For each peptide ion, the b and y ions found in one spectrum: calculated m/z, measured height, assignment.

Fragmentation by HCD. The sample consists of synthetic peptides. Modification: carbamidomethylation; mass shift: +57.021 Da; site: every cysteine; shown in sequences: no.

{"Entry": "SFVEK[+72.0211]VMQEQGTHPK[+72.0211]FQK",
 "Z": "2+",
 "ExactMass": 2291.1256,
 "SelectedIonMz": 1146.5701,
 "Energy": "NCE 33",
 "ms2": [[147.113,2.2,"y1"],[235.108,13.3,"b2"],[275.171,2.3,"y2"],[334.176,7.5,"b3"],[422.240,4.8,"y3"],[463.219,6.0,"b4"],[622.356,3.1,"y4"],[663.335,4.9,"b5"],[719.409,19.0,"y5"],[762.403,3.7,"b6"],[1014.537,4.2,"y8"],[1073.517,100.0,"b17^2+"],[1142.595,1.4,"y9"],[1271.638,2.7,"y10"],[1399.696,1.8,"y11"],[1530.737,1.9,"y12"]]}

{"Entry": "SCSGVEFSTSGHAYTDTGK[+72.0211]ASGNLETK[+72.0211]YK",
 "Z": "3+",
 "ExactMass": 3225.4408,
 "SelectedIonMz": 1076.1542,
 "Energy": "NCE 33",
 "ms2": [[147.113,39.7,"y1"],[310.176,36.0,"y2"],[510.292,42.4,"y3"],[611.340,57.9,"y4"],[740.383,39.5,"y5"],[1024.531,50.8,"y8"],[1111.563,89.7,"y9"],[1182.600,100.0,"y10"],[1439.738,30.3,"y12"]]}

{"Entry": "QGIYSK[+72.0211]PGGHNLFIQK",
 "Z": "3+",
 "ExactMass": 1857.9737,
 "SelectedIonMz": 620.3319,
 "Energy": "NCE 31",
 "ms2": [[147.113,50.2,"y1"],[186.087,24.0,"b2"],[268.166,2.5,"y4^2+"],[275.171,20.3,"y2"],[299.171,23.0,"b3"],[388.255,10.3,"y3"],[450.259,6.6,"y7^2+"],[462.235,4.1,"b4"],[478.769,1.0,"y8^2+"],[480.743,0.4,"b9^2+"],[507.280,10.2,"y9^2+"],[535.324,12.0,"y4"],[555.806,100.0,"y10^2+"],[648.408,4.5,"y5"],[655.864,16.4,"y11^2+"],[662.836,0.2,"b12^2+"],[699.380,14.0,"y12^2+"],[736.370,30.5,"b13^2+"],[749.383,1.7,"b6"],[762.451,14.0,"y6"],[780.912,10.3,"y13^2+"],[792.912,6.1,"b14^2+"],[837.454,4.0,"y14^2+"],[899.510,8.9,"y7"],[956.531,4.3,"y8"],[1013.553,11.4,"y9"],[1110.605,52.3,"y10"],[1397.754,0.7,"y12"]]}

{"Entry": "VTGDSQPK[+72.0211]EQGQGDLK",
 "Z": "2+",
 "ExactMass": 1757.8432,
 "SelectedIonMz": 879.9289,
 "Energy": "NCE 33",
 "ms2": [[147.113,4.7,"y1"],[201.123,9.8,"b2"],[258.145,1.2,"b3"],[260.197,11.2,"y2"],[373.172,8.8,"b4"],[375.224,1.9,"y3"],[432.245,8.0,"y4"],[443.219,0.6,"b8^2+"],[460.204,3.5,"b5"],[537.775,0.9,"y9^2+"],[560.304,2.5,"y5"],[586.301,15.5,"y10^2+"],[588.262,6.1,"b6"],[617.325,17.0,"y6"],[685.315,0.8,"b7"],[745.384,10.1,"y7"],[830.395,0.6,"y15^2+"],[874.427,15.6,"y8"],[885.431,0.6,"b8"],[1014.474,1.0,"b9"],[1074.543,8.1,"y9"],[1142.532,0.6,"b10"],[1171.595,100.0,"y10"],[1199.554,0.4,"b11"],[1299.654,1.4,"y11"],[1386.686,5.2,"y12"],[1501.713,1.3,"y13"],[1558.734,3.8,"y14"],[1659.782,0.4,"y15"]]}

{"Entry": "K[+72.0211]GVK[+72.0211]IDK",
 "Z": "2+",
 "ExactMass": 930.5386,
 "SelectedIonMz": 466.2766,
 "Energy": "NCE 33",
 "ms2": [[147.113,31.0,"y1"],[258.145,29.2,"b2"],[262.140,46.2,"y2"],[279.168,2.5,"b4^2+"],[337.708,0.9,"y5^2+"],[357.213,100.0,"b3"],[375.224,31.7,"y3"],[557.329,27.7,"b4"],[575.340,43.8,"y4"],[670.413,4.8,"b5"],[674.408,28.8,"y5"],[731.430,95.8,"y6"],[785.440,3.9,"b6"]]}

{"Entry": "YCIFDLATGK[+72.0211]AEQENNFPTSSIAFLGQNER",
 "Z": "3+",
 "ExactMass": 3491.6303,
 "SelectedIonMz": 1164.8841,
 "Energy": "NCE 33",
 "ms2": [[175.119,24.5,"y1"],[304.162,7.3,"y2"],[418.204,6.6,"y3"],[546.263,8.0,"y4"],[603.284,59.2,"y5"],[716.369,34.0,"y6"],[863.437,47.9,"y7"],[934.474,59.1,"y8"],[1047.558,19.5,"y9"],[1134.590,16.9,"y10"],[1221.622,21.8,"y11"],[1322.670,16.0,"y12"],[1419.723,100.0,"y13"]]}

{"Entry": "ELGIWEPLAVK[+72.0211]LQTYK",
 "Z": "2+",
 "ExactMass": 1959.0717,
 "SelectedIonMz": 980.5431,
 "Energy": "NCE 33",
 "ms2": [[147.113,5.5,"y1"],[243.134,13.5,"b2"],[300.155,44.3,"b3"],[310.176,4.8,"y2"],[411.224,12.5,"y3"],[413.239,9.9,"b4"],[539.282,12.3,"y4"],[568.340,1.0,"y9^2+"],[599.319,9.8,"b5"],[616.866,5.5,"y10^2+"],[652.366,22.2,"y5"],[711.406,1.5,"b12^2+"],[728.361,12.0,"b6"],[852.483,26.3,"y6"],[938.498,1.4,"b8"],[951.551,19.2,"y7"],[1022.588,20.7,"y8"],[1135.672,7.9,"y9"],[1232.725,100.0,"y10"],[1361.767,20.6,"y11"],[1547.847,22.6,"y12"],[1549.862,7.2,"b13"],[1717.952,1.9,"y14"]]}

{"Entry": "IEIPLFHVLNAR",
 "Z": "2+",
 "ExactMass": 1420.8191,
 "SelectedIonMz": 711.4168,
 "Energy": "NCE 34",
 "ms2": [[175.119,19.9,"y1"],[243.134,93.6,"b2"],[246.156,2.9,"y2"],[355.209,15.0,"y6^2+"],[356.218,3.1,"b3"],[360.199,6.8,"y3"],[428.743,11.4,"y7^2+"],[453.271,3.1,"b4"],[473.283,17.3,"y4"],[485.285,8.4,"y8^2+"],[533.811,66.7,"y9^2+"],[572.352,24.0,"y5"],[590.353,9.5,"y10^2+"],[709.410,41.6,"y6"],[856.479,35.6,"y7"],[969.563,19.4,"y8"],[1066.616,100.0,"y9"],[1179.700,8.6,"y10"],[1308.742,5.5,"y11"]]}

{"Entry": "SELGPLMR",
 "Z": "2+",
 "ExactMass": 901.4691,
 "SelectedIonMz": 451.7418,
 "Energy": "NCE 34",
 "ms2": [[175.119,83.1,"y1"],[217.082,72.0,"b2"],[258.652,17.1,"y4^2+"],[306.159,10.2,"y2"],[419.243,8.5,"y3"],[516.296,33.0,"y4"],[573.318,100.0,"y5"],[686.402,84.8,"y6"]]}

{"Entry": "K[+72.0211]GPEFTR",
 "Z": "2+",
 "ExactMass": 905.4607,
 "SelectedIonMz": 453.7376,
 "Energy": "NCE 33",
 "ms2": [[175.119,26.3,"y1"],[258.145,11.7,"b2"],[276.167,7.0,"y2"],[316.158,2.3,"b5^2+"],[325.169,29.5,"y5^2+"],[353.680,0.6,"y6^2+"],[355.198,2.8,"b3"],[423.235,28.5,"y3"],[484.240,0.9,"b4"],[552.278,18.1,"y4"],[631.309,2.9,"b5"],[649.330,79.3,"y5"],[706.352,100.0,"y6"]]}